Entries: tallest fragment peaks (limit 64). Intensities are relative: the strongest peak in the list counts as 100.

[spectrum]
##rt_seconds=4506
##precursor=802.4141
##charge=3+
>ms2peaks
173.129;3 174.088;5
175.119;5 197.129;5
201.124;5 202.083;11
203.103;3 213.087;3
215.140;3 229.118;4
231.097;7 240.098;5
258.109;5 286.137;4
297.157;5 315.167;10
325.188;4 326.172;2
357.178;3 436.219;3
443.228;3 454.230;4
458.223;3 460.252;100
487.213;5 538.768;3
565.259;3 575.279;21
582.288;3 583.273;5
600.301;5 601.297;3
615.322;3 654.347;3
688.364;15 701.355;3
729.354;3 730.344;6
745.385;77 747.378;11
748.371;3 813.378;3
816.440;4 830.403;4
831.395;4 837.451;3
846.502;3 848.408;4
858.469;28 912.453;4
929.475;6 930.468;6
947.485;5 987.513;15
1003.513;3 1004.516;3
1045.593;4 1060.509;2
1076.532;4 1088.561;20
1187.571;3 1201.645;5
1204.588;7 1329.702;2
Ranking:
1. NSLGDLFTVEQLTELGIDPSTR, 99%
Mods: none
Mass error: +3.4 ppm
Explained intensity: 87%
Bonds covered: 16 of 21
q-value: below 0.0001
Source protein: Ribosomal RNA small subunit methyltransferase A (rsmA, Q7N8V7)
Residues: 227-248
Peak labels:
175.119: y1
460.252: y4
575.279: y5
688.364: y6
745.385: y7
858.469: y8
987.513: y9
1088.561: y10
1201.645: y11
1329.702: y12
202.083: b2
315.167: b3
487.213: b5
600.301: b6
848.408: b8
947.485: b9
1076.532: b10
1204.588: b11
443.228: y4-NH3
297.157: b3-H2O
582.288: b6-H2O
583.273: b6-NH3
729.354: b7-H2O
730.344: b7-NH3
830.403: b8-H2O
831.395: b8-NH3
929.475: b9-H2O
174.088: a2
173.129: internal-SL-CO
197.129: internal-LT-H2O
201.124: internal-SL
203.103: internal-TE-CO
213.087: internal-DP
215.140: internal-LT
229.118: internal-DL
231.097: internal-TE
240.098: internal-EQ-H2O
258.109: internal-EQ
286.137: internal-LGD
326.172: internal-IDP
357.178: internal-VEQ
458.223: internal-TVEQ
601.297: b6 M+1
930.468: b9-H2O M+1

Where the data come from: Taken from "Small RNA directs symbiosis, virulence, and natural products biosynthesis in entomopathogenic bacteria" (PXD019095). Derived from Photorhabdus laumondii. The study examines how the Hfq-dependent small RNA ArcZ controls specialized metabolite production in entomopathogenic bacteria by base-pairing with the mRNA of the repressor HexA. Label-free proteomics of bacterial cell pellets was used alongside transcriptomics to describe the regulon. Proteins were digested with trypsin. MS used: Q Exactive.